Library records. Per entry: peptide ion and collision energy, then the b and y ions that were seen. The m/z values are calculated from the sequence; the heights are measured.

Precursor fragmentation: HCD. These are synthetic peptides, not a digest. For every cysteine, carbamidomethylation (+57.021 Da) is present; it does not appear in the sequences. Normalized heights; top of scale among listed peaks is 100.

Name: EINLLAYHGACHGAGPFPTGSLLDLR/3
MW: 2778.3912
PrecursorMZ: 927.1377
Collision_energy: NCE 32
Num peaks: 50
175.1190 12 y1
243.1339 14 b2
288.2030 100 y2
315.2027 2 y5^2+
357.1768 56 b3
403.2299 6 y3
470.2609 33 b4
486.2797 9 y9^2+
516.3140 3 y4
559.8138 1 y10^2+
583.3450 15 b5
608.3402 2 y11^2+
629.3981 2 y5
654.3821 8 b6
690.3299 3 b12^2+
700.8802 2 y14^2+
716.4301 2 y6
718.8406 12 b13^2+
754.3592 9 b14^2+
769.4097 9 y15^2+
773.4516 9 y7
782.8699 15 b15^2+
817.4454 3 b7
831.3963 3 b16^2+
849.4250 3 y16^2+
874.4993 9 y8
884.9436 2 y17^2+
904.9305 10 b17^2+
913.4543 20 y18^2+
954.5043 7 b8
971.5520 69 y9
981.9838 33 y19^2+
1063.5155 24 y20^2+
1082.5629 3 b10
1099.0341 43 y21^2+
1118.6205 7 y10
1155.5760 34 y22^2+
1212.1180 8 y23^2+
1215.6732 22 y11
1242.5936 6 b11
1246.6050 5 b24^2+
1269.1395 11 y24^2+
1272.6947 27 y12
1343.7318 9 y13
1379.6525 5 b12
1400.7533 18 y14
1507.7111 2 b14
1537.8121 5 y15
1564.7325 3 b15
1697.8428 2 y16

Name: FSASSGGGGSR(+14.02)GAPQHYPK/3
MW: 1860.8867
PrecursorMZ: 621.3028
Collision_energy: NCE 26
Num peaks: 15
235.1077 24 b2
244.1656 8 y2
306.1448 2 b3
393.1768 2 b4
407.2289 2 y3
634.8284 2 y12^2+
663.3391 8 y13^2+
672.3464 5 y5
691.8499 44 y14^2+
728.3398 2 b16^2+
735.3658 55 y15^2+
778.8818 68 y16^2+
809.8715 6 b17^2+
814.4004 100 y17^2+
857.9164 49 y18^2+

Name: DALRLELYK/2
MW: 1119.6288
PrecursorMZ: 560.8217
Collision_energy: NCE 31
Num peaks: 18
147.1128 73 y1
187.0713 7 b2
300.1554 2 b3
310.1761 50 y2
349.6952 7 b6^2+
406.2372 3 b7^2+
423.2602 16 y3
456.2565 9 b4
467.7896 3 y7^2+
503.3082 44 y8^2+
552.3028 19 y4
569.3406 5 b5
665.3868 5 y5
698.3832 75 b6
811.4672 100 b7
821.4880 4 y6
934.5720 3 y7
974.5306 60 b8